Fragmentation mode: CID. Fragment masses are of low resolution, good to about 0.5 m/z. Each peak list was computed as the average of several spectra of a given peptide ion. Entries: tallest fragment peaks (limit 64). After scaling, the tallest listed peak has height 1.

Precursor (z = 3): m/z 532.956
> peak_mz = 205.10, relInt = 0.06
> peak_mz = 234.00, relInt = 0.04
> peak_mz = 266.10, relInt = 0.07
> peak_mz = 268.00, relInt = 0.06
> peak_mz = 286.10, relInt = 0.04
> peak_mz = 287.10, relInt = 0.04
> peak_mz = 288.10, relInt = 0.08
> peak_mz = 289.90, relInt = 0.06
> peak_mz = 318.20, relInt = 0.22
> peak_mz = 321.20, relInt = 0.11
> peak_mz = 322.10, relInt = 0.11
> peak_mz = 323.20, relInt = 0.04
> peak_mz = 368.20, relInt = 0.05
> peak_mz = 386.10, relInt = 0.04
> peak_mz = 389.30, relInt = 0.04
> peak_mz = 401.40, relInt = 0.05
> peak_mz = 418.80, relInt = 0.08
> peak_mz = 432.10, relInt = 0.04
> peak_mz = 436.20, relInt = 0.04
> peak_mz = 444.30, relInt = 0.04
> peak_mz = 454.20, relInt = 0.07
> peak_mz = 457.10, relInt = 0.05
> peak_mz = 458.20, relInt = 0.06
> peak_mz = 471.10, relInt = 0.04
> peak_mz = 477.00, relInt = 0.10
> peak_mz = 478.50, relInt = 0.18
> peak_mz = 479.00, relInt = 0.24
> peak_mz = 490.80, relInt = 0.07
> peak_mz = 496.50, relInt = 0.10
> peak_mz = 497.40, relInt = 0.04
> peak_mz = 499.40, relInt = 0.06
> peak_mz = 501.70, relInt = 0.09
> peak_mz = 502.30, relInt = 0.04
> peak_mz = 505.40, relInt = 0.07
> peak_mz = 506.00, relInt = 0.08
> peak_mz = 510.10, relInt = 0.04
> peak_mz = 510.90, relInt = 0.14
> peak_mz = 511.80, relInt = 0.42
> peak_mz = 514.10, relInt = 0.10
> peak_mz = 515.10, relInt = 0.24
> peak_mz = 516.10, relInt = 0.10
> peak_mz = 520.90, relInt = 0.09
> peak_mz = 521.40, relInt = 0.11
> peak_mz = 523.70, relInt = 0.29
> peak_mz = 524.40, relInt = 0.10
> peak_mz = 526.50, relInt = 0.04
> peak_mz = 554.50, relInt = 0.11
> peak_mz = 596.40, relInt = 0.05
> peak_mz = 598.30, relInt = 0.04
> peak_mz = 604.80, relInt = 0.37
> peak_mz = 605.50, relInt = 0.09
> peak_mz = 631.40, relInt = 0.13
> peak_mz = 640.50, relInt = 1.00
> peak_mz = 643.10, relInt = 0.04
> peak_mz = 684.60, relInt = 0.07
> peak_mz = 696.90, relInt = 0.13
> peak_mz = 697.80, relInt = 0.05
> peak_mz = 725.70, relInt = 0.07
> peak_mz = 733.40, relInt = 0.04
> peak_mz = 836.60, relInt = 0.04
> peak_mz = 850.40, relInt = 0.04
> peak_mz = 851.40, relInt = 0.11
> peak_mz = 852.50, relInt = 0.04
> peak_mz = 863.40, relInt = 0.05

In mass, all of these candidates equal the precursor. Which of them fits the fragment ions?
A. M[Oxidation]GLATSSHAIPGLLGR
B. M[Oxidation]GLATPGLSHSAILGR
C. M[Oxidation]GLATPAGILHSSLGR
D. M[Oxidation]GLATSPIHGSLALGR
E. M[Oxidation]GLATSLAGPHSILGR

Answer: E
Ion types: b and y; matched: 12 for A, 12 for B, 10 for C, 10 for D and 14 for E.

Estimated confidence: near certain, 99%
What each peak is:
836.60,y8
418.80,y8 2+
510.90,y10 2+
554.50,y11 2+
604.80,y12 2+
640.50,y13 2+
696.90,y14 2+
205.10,b2
318.20,b3
389.30,b4
631.40,y13-H2O 2+